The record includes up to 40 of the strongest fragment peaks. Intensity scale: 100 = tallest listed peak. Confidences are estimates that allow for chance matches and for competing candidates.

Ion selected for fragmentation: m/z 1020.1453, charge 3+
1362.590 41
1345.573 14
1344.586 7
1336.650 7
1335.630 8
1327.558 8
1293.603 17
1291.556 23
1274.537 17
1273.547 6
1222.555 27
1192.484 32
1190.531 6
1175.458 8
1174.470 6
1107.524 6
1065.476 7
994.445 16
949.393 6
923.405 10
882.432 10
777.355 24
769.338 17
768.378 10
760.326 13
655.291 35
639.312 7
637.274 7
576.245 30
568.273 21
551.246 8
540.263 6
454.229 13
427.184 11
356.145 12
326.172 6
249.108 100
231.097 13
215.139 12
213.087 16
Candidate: YGQSAGNVGDEGGVAPDIQNPEEALDLITE
Estimated confidence: 60%
Also possible: none of these, probability 40%
Observed mass: 3057.414 Da
Fragment annotation: y2 = 249.108; b15 = 1362.590; internal-PEEALD = 655.291; b13 = 1192.484; b8 = 777.355; b14 = 1291.556; internal-PDIQN = 568.273; b14-NH3 = 1274.537; internal-PD = 213.087; b15-NH3 = 1345.573; y2-H2O = 231.097; b8-NH3 = 760.326; internal-PDIQ = 454.229; internal-IT = 215.139; internal-PEE = 356.145; internal-PEEA = 427.184; b13-NH3 = 1175.458; b15-H2O = 1344.586; b14-H2O = 1273.547; b10 = 949.393; internal-PDI = 326.172; b13-H2O = 1174.470; internal-PEEAL = 540.263

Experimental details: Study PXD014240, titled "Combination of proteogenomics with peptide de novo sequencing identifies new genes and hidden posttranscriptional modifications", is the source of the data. Origin (species): Sordaria macrospora. Recorded for this sample: strain: R19027 (wild type); genotype: wild type; genome: PRJNA391581; material: mycelium; time: 7 days; medium: BMM liquid medium; method: trypsin digestion, pH 8. Digestion enzyme: trypsin.